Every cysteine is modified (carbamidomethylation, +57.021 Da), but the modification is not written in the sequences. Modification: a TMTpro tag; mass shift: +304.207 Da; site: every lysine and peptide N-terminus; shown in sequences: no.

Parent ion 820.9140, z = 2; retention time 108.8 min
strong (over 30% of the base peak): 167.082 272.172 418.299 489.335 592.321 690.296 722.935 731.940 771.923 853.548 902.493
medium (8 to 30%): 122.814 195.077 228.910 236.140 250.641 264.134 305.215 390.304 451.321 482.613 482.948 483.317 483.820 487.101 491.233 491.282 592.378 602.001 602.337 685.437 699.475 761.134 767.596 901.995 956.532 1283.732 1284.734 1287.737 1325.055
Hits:
- LAPLAT[+79.9663]PPGS[+79.9663]PR, good
Modified residues: phosphorylation on T6 and phosphorylation on S10
Molecular formula: C61[13C]7H116N16[15N]2O24P2
Monoisotopic mass: 1639.8061 Da
Mass error: +4.5 ppm
Explained intensity: 46%
Bond coverage: 5 of 11
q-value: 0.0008
Protein: Voltage-gated potassium channel KCNC3 (Kcnc3, Q63959)
Measured neutral mass: 1639.813 Da
Matched peaks:
y_2: 272.172
whole tag: 305.215
a_1: 390.304
b_1: 418.299
b_2: 489.335
y_6-H3PO4: 592.321
y_6: 690.296
b_4: 699.475
precursor-H3PO4²⁺: 771.923
b_6-H3PO4: 853.548

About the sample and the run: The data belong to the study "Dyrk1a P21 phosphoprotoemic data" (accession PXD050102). Sample organism: Mus musculus. Proteins were digested with trypsin. Tandem mass spectra were obtained on Orbitrap Fusion by means of HCD fragmentation.